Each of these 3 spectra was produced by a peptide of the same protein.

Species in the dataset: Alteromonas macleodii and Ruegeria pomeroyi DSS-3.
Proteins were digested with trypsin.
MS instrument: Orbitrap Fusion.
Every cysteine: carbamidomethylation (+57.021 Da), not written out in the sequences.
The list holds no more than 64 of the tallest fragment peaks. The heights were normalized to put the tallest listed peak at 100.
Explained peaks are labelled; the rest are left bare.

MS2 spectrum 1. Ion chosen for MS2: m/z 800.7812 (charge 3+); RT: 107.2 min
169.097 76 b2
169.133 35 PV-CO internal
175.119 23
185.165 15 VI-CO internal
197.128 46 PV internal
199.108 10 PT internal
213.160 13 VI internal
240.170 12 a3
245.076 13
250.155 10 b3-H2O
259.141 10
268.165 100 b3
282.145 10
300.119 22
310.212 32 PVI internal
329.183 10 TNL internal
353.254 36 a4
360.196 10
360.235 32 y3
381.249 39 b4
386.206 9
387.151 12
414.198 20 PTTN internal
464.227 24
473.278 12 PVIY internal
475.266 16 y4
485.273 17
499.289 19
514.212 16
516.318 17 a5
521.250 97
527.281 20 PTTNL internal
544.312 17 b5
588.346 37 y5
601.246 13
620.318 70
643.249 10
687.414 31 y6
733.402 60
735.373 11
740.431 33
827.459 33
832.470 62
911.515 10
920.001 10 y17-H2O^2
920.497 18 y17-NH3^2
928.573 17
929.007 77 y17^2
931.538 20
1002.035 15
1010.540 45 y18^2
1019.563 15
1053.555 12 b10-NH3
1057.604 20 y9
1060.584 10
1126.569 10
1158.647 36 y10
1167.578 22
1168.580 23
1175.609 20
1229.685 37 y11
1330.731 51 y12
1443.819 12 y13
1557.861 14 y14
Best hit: APVIYPTTNLTATEQLVLDRGK
Match confidence: 90%
Probable second peptide in the scan: AALKDAGISPSDVDEVVLVGGMTR, charge 3, m/z 800.75; its peaks: 175.119 y1; 464.227 y4; 499.289 b5; 521.250 y5; 620.318 y6; 733.402 y7; 740.431 b8; 827.459 b9; 832.470 y8; 931.538 y9; 1060.584 y10; 1126.569 b12; 1175.609 y11

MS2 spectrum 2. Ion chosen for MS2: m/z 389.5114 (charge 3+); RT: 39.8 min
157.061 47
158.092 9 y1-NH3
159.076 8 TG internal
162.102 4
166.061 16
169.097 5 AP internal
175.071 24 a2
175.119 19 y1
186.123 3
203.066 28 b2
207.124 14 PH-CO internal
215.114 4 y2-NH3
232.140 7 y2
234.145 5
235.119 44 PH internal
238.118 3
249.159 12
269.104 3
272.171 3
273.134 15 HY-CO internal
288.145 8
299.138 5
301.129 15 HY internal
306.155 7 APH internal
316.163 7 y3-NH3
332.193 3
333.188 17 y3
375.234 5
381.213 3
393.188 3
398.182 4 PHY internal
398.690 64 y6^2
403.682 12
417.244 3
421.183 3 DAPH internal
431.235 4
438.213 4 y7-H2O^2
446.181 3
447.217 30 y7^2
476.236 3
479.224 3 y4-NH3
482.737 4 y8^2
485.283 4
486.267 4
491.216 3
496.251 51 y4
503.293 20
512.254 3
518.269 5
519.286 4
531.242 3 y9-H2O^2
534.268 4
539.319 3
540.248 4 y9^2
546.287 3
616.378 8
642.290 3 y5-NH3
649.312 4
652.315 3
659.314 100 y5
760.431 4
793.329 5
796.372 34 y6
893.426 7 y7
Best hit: SDAPHYYTGR
Match confidence: 99%

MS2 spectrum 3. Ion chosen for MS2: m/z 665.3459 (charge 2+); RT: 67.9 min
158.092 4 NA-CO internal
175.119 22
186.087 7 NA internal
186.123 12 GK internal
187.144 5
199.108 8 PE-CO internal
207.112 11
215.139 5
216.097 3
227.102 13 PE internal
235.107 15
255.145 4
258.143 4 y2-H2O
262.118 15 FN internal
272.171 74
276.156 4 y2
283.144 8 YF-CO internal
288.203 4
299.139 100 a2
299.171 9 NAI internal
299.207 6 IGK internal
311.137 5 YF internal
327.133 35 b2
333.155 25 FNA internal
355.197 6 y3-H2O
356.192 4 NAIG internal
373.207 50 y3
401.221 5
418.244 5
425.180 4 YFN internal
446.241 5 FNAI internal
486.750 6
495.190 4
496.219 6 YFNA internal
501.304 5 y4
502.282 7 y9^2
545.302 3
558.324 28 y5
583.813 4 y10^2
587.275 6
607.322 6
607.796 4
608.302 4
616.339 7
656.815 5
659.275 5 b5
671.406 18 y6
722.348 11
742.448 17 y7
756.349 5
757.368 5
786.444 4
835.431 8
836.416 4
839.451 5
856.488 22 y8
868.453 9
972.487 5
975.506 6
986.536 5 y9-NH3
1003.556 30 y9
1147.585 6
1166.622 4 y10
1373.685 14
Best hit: YYFNAIGKPEK
Match confidence: 99%

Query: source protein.
Aminotransferase, class III family (SPO1166, Q5LU89, Ruegeria pomeroyi).

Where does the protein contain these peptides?
APVIYPTTNLTATEQLVLDRGK (2-23), YYFNAIGKPEK (116-126), SDAPHYYTGR (168-177).

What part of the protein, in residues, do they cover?
10% of the protein: 43 of 450 residues.